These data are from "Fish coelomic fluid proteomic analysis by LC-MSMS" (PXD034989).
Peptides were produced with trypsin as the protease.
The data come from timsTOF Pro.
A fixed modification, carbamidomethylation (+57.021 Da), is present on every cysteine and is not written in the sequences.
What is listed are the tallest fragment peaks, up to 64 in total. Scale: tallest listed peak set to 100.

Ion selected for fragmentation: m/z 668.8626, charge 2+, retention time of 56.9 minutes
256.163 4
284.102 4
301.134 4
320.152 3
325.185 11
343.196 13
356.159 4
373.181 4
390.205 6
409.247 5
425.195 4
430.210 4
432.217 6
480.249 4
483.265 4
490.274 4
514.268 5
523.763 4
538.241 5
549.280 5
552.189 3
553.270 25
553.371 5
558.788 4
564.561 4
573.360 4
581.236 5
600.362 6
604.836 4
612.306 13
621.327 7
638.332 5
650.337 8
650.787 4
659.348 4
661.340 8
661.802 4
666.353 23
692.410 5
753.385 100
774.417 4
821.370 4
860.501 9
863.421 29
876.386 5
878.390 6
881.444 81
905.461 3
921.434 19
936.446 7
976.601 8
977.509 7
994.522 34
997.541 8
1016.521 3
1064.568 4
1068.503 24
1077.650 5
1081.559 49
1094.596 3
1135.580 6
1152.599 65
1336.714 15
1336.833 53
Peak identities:
mz,ion
390.205,y3 +NTR
553.270,y4 +Y
666.353,y5 +L
753.385,y6 +S
881.444,y7 +Q
994.522,y8 +L
1081.559,y9 +S
1152.599,y10 +A
256.163,b3 +AIA
343.196,b4 +S
373.181,y3-NH3
432.217,y7-H2O++
977.509,y8-NH3
1135.580,y10-NH3
325.185,b4-H2O
1336.714,prec
Top candidate: AIASLQSLYNTR
ID confidence: secure
Mods: none
Elemental formula: C58H97N17O19
Theoretical neutral mass: 1335.7147 Da
Share of listed intensity explained: 57%
Backbone bonds with an ion: 8 of 11
Precursor neutral mass: 1335.711 Da